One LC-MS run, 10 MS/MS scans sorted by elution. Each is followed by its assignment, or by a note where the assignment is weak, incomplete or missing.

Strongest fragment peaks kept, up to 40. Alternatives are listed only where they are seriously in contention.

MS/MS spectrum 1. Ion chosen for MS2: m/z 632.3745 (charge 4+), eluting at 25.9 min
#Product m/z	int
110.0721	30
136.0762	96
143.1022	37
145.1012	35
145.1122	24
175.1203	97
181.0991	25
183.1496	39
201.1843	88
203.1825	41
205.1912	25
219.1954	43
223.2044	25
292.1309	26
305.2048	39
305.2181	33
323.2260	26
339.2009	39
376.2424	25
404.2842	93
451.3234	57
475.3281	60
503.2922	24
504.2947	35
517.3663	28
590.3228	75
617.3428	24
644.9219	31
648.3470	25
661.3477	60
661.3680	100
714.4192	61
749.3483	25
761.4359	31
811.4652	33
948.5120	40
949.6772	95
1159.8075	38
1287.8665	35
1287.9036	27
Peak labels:
y1 +R	175.1203
y5	503.2922
y6 +S	590.3228
y7 +A	661.3680
y10 +STV	948.5120
b1 +[iTRAQ8plex]-V	404.2842
b2 +I	517.3663
b3 +K[iTRAQ8plex]	949.6772
b3 2+	475.3281
b5 +PL	1159.8075
b6 +Q	1287.8665
QY internal	292.1309
Y immonium	136.0762
Interpretation: [iTRAQ8plex]-VIK[iTRAQ8plex]PLQYQSTVASGTVAR
Estimated confidence: near certain, 99%
Molecular formula: C99[13C]14H192N30[15N]2O32 | Source protein: Nucleolar GTP-binding protein 2 (GNL2, A0ABI8AKJ3) | Organism: Felis catus | Measured neutral mass: 2525.469 Da

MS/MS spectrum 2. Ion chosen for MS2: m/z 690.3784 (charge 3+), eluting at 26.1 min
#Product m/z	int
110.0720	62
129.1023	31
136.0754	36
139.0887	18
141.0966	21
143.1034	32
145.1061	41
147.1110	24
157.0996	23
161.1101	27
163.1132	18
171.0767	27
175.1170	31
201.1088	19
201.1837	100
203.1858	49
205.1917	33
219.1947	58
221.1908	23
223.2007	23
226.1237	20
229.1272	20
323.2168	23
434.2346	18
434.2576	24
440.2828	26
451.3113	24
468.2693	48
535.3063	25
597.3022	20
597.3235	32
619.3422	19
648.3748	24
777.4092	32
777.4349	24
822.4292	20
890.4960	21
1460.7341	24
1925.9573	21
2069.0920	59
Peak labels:
y1 +K[iTRAQ8plex]	451.3113
b1 +[iTRAQ8plex]-Y	468.2693
b2 +E	597.3235
b4 +PQ	822.4292
a1	440.2828
Y immonium	136.0754
Interpretation: [iTRAQ8plex]-YEPQLPDRWEK[iTRAQ8plex]
Estimated confidence: very likely, 90%
Molecular formula: C81[13C]14H145N23[15N]2O26 | Source protein: Laminin subunit beta 1 (LAMB1, A0ABI7X5Y1) | Organism: Felis catus | Measured neutral mass: 2068.113 Da

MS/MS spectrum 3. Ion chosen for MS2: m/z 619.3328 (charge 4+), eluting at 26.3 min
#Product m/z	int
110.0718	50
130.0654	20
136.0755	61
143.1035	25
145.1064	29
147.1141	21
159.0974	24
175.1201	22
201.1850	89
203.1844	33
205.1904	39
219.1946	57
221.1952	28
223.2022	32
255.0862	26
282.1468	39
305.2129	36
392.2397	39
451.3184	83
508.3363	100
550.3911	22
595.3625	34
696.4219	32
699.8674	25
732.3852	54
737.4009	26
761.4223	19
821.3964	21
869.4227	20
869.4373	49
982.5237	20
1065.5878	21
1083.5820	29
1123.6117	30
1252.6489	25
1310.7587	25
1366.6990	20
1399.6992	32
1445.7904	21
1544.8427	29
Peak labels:
y1 +K[iTRAQ8plex]	451.3184
y2 +G	508.3363
y3 +S	595.3625
y4 +T	696.4219
b1 +[iTRAQ8plex]-S	392.2397
b5	732.3852
b6 +H	869.4373
b7 +L	982.5237
b8 +T	1083.5820
PPS internal	282.1468
H immonium	110.0718
cleaved tag	305.2129
Interpretation: [iTRAQ8plex]-SPDGAHLTWEPPSVTSGK[iTRAQ8plex]
Estimated confidence: near certain, 99%
Molecular formula: C96[13C]14H172N28[15N]2O34 | Source protein: Fibronectin type-III domain-containing protein (HCFC1, A0ABI7VWJ8) | Organism: Felis catus | Measured neutral mass: 2473.302 Da

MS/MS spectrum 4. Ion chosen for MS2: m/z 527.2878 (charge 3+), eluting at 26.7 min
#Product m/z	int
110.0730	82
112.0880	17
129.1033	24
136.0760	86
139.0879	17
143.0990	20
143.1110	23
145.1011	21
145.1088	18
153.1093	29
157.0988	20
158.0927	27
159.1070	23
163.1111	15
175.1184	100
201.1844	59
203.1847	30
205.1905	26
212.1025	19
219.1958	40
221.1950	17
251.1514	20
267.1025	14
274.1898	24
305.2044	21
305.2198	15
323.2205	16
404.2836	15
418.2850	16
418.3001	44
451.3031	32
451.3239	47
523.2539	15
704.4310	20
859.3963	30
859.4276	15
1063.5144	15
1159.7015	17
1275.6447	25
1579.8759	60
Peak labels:
y1 +R	175.1184
y7	859.3963
b1 +[iTRAQ8plex]-L	418.3001
b7	1159.7015
y1-NH3	158.0927
b3-NH3	704.4310
precursor	1579.8759
R-NH3 immonium	112.0880
Interpretation: [iTRAQ8plex]-LFRPNLNMDR
Estimated confidence: very likely, 90%
Molecular formula: C62[13C]7H114N21[15N]O18S | Source protein: Branched-chain-amino-acid aminotransferase (BCAT1, A0ABI7XPE7) | Organism: Felis catus | Measured neutral mass: 1578.842 Da

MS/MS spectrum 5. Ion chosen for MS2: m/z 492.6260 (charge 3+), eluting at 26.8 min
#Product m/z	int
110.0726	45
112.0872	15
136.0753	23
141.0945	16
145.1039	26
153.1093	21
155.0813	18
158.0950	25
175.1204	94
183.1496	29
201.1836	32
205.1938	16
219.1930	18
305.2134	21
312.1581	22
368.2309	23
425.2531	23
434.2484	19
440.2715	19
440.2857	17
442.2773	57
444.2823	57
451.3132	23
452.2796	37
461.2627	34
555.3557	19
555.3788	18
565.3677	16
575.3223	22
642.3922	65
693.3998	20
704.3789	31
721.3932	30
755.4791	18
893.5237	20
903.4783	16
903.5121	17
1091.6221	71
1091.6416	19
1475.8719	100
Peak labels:
y1 +R	175.1204
y4 +GPI	442.2773
y5 +L	555.3557
y6 +S	642.3922
y7 +L	755.4791
b3 +[iTRAQ8plex]-RME	721.3932
b5 2+ +LS	461.2627
b7 +LG	1091.6221
y1-NH3	158.0950
y3-NH3	368.2309
y4-NH3	425.2531
y8-NH3 2+	434.2484
b2-NH3	575.3223
b3-NH3	704.3789
b5-H2O	903.5121
a3	693.3998
precursor	1475.8719
GP internal	155.0813
R-NH3 immonium	112.0872
cleaved tag	305.2134
Interpretation: [iTRAQ8plex]-RMELSLGPIR
Estimated confidence: near certain, 99%
Molecular formula: C57[13C]7H114N19[15N]O17S | Source protein: Glucosylceramidase (GBA, A0ABI7WYW2) | Organism: Felis catus | Measured neutral mass: 1474.856 Da

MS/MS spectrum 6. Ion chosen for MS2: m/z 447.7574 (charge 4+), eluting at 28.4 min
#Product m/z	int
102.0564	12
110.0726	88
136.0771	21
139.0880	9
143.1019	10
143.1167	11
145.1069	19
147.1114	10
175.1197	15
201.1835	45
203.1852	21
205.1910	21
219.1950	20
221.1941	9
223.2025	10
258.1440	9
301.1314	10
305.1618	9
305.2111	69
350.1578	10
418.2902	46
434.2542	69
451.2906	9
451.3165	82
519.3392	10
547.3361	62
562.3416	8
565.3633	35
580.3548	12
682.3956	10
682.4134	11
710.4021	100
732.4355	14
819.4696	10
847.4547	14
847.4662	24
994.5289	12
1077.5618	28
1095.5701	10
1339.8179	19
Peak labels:
y1 +K[iTRAQ8plex]	451.3165
y2 +E	580.3548
b1 +[iTRAQ8plex]-E	434.2542
b2 +I	547.3361
b3 +Y	710.4021
b4 +H	847.4662
b5 +F	994.5289
b6 +T	1095.5701
y2-H2O	562.3416
b6-H2O	1077.5618
a2	519.3392
a3	682.4134
a4	819.4696
YH internal	301.1314
H immonium	110.0726
Y immonium	136.0771
cleaved tag	305.2111
Interpretation: [iTRAQ8plex]-EIYHFTLEK[iTRAQ8plex]
Estimated confidence: near certain, 99%
Molecular formula: C70[13C]14H130N18[15N]2O22 | Source protein: COP9 signalosome complex subunit 4 (COPS4, A0ABI7Y5P5) | Organism: Felis catus | Measured neutral mass: 1787.000 Da

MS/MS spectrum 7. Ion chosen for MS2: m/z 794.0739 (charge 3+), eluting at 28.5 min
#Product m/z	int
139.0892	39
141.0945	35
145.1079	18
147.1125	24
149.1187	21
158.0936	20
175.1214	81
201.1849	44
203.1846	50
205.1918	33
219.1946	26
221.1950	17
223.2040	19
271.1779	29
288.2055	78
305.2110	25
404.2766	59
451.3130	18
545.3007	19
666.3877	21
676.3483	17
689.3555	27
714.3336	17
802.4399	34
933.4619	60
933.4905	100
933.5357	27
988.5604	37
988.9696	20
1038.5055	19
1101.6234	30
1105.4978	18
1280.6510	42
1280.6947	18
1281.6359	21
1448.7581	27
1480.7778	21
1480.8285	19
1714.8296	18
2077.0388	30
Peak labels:
y1 +R	175.1214
y5	676.3483
y7 +QE	933.4619
y9 +GD	1105.4978
y1-NH3	158.0936
cleaved tag	305.2110
Interpretation: [iTRAQ8plex]-SHSSAQFLIGDQEPWAFR
Estimated confidence: toss-up, 60%
Measured neutral mass: 2379.200 Da

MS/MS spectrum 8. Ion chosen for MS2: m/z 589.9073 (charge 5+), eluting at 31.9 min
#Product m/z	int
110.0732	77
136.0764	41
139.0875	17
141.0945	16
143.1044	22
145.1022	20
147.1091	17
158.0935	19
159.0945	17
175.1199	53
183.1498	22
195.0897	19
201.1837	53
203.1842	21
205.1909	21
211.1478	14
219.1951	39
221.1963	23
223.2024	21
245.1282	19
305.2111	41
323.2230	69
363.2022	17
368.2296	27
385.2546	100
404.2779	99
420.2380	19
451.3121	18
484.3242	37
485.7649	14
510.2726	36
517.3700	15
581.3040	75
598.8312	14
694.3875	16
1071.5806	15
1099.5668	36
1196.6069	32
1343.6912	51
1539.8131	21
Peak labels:
y1 +R	175.1199
y3 +PL	385.2546
y4 +V	484.3242
b6 2+	485.7649
b7 +E	1099.5668
b8 +P	1196.6069
b9 +F	1343.6912
y1-NH3	158.0935
y3-NH3	368.2296
b11-H2O	1539.8131
H immonium	110.0732
cleaved tag	305.2111
Interpretation: [iTRAQ8plex]-GRPPEEEPFITHGFTMTTEVPLR
Estimated confidence: very likely, 90%
Molecular formula: C125[13C]7H205N34[15N]O39S | Source protein: 1-phosphatidylinositol 4,5-bisphosphate phosphodiesterase (PLCB3, A0ABI8ANY7) | Organism: Felis catus | Measured neutral mass: 2944.500 Da

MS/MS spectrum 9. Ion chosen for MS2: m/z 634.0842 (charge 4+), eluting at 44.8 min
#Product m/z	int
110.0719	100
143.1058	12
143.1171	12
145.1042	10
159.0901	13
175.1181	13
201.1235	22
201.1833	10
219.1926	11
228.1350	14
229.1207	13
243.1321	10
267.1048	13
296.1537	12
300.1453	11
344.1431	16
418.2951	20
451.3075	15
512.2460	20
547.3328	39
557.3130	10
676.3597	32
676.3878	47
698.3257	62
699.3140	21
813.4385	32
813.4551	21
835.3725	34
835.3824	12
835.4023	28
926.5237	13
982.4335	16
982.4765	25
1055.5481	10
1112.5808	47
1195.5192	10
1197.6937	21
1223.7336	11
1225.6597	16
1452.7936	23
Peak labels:
y1 +R	175.1181
y4 +YSS	512.2460
y5 +W	698.3257
y6 +H	835.3824
y7 +F	982.4335
b1 +[iTRAQ8plex]-L	418.2951
b2 +E	547.3328
b3 +E	676.3878
b4 +H	813.4385
b5 +L	926.5237
b6 +E	1055.5481
b7 +G	1112.5808
b8 +I	1225.6597
b10 +IN	1452.7936
IN internal	228.1350
LE internal	243.1321
H immonium	110.0719
W immonium	159.0901
Interpretation: [iTRAQ8plex]-LEEHLEGIINVFHWYSSR
Estimated confidence: near certain, 99%
Molecular formula: C110[13C]7H173N30[15N]O32 | Source protein: S100A12 (E3UTY8) | Organism: Felis catus | Measured neutral mass: 2532.308 Da

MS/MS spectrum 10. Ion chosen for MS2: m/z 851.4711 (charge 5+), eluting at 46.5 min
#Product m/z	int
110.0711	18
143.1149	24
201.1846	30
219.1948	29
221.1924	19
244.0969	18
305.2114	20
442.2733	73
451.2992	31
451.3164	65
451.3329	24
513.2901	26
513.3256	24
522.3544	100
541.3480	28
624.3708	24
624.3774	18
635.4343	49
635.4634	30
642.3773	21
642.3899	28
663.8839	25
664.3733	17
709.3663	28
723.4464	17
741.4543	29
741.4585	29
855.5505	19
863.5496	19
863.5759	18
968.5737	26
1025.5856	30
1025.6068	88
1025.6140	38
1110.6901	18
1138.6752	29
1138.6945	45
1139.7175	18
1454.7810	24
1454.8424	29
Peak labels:
y1 +K[iTRAQ8plex]	451.3164
y2 +A	522.3544
y3 +L	635.4343
y5 +DI	863.5496
b1 +[iTRAQ8plex]-H	442.2733
b2 +V	541.3480
b3 +T	642.3899
b4 +V	741.4543
b7 +IGG	968.5737
b8 +G	1025.6068
b9 +L	1138.6945
b11 2+ +MG	663.8839
b13 +AG	1454.7810
b3-H2O	624.3774
b4-H2O	723.4464
a9	1110.6901
H immonium	110.0711
cleaved tag	305.2114
Interpretation: [iTRAQ8plex]-HVTVIGGGLMGAGIAQVAAATGHTVMLVDQTEDILAK[iTRAQ8plex]
Estimated confidence: very likely, 90%
Molecular formula: C172[13C]14H314N50[15N]2O56S2 | Source protein: 3-hydroxyacyl-CoA dehydrogenase (HADH, A0ABI7YC58) | Organism: Felis catus | Measured neutral mass: 4252.319 Da

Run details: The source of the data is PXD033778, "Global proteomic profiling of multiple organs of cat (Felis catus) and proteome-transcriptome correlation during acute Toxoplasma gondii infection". The sample derives from Felis catus. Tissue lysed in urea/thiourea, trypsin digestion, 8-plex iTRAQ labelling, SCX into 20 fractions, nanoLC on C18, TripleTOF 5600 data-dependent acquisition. Conditions of this sample: time: 7 days post-infection. Proteolysis was carried out with trypsin. The mass spectrometer used for acquisition was TripleTOF 5600.